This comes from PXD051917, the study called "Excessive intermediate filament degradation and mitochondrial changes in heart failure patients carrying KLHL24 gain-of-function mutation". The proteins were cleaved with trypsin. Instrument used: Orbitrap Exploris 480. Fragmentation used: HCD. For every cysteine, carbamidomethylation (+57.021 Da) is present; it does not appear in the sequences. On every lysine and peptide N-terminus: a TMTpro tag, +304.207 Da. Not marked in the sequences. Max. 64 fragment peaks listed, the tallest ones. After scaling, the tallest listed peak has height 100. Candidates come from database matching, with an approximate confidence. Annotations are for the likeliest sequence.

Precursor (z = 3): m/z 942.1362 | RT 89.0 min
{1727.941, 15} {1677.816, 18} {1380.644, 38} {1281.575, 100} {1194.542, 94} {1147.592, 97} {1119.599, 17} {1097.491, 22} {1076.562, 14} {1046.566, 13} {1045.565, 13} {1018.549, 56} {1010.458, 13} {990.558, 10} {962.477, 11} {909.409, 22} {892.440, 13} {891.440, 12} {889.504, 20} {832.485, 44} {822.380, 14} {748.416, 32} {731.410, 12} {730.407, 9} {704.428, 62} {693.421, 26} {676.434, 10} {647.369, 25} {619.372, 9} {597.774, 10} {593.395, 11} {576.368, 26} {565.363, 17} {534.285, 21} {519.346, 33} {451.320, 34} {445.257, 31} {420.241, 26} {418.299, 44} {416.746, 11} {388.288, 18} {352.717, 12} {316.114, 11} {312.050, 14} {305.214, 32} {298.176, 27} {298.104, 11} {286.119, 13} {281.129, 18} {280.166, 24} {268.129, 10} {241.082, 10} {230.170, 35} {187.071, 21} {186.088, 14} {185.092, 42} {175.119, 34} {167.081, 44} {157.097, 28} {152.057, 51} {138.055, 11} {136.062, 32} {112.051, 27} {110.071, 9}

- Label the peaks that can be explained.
  157.097,internal-PS-CO
167.081,internal-PS-H2O
175.119,y1
185.092,internal-PS
186.088,internal-GQ
187.071,internal-GE
280.166,internal-PSL-H2O
298.104,internal-GEE-H2O
298.176,internal-PSL
305.214,tag ion
316.114,internal-GEE
418.299,b1
519.346,b2
576.368,b3
597.774,y11^2
676.434,a4
704.428,b4
822.380,y7
832.485,b5
889.504,b6
909.409,y8
990.558,a7
1010.458,y9
1018.549,b7
1097.491,y10
1119.599,a8
1147.592,b8
1194.542,y11
1281.575,y12
1380.644,y13
1677.816,y16

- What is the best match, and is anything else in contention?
  1. LTGQQGEEPSLVSPSTSCGSLTER (confidence 99%)

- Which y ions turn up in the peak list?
  y1, y7, y8, y9, y10, y11, y12, y13 and y16.

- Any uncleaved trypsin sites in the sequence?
  The peptide contains none.